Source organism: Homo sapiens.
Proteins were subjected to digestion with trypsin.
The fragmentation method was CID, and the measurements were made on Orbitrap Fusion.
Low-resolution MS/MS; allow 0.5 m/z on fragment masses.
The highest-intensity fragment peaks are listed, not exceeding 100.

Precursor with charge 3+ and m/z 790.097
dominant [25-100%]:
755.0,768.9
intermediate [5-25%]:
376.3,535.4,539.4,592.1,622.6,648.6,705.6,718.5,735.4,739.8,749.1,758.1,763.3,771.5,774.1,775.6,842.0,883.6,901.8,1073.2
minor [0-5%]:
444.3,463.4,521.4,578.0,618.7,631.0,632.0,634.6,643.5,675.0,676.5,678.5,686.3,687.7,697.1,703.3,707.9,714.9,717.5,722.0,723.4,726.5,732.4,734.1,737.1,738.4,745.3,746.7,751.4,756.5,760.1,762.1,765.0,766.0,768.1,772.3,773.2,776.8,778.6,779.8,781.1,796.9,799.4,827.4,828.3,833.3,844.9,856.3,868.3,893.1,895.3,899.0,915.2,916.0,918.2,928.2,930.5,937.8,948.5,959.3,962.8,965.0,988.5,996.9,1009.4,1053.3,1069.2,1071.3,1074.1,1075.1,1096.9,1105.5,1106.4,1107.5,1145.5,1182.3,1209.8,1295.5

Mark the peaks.
376.3 is y1 +K(+229.16), 539.4 is y2 +Y, 686.3 is y3 +M(+15.99), 444.3 is b2 +(+229.16)-VD, 535.4 is b8++, 592.1 is b9++ +L, 648.6 is b10++ +L, 705.6 is b11++ +N, 842.0 is b13++ +C(+57.02)L

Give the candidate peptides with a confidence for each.
(+229.16)-VDREGSPVLLNC(+57.02)LM(+15.99)YK(+229.16)
Confidence in the match: confident

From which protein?
Dolichyl-diphosphooligosaccharide--protein glycosyltransferase subunit STT3A (STT3A, P46977), residues 626 to 641.

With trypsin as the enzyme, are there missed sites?
No cut occurred after R3, so the count is 1.